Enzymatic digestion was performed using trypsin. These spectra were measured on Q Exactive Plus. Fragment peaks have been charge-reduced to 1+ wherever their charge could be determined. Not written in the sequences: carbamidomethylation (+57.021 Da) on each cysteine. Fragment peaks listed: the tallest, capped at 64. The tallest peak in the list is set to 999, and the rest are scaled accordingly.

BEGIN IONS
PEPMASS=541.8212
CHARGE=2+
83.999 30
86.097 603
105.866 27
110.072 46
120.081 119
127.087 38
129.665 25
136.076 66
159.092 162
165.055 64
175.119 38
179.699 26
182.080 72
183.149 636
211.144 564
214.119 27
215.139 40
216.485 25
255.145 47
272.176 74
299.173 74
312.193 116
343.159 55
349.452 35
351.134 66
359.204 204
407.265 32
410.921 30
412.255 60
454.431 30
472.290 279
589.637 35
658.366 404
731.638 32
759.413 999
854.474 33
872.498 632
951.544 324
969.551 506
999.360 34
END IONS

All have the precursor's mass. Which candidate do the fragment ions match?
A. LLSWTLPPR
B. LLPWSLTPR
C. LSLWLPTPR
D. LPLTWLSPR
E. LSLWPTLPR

D: LPLTWLSPR. Count of matched b and y ions: 3 for A, 4 for B, 3 for C, 9 for D and 3 for E.

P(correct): 0.99
Identified fragments:
immonium L/I	86.097
immonium W	159.092
y1	175.119
a2	183.149
b2	211.144
internal LT	215.139
y2-NH3	255.145
y2	272.176
internal PLT	312.193
y3	359.204
b4-H2O	407.265
y4	472.290
y5	658.366
y6	759.413
y7	872.498
y8-H2O	951.544
y8	969.551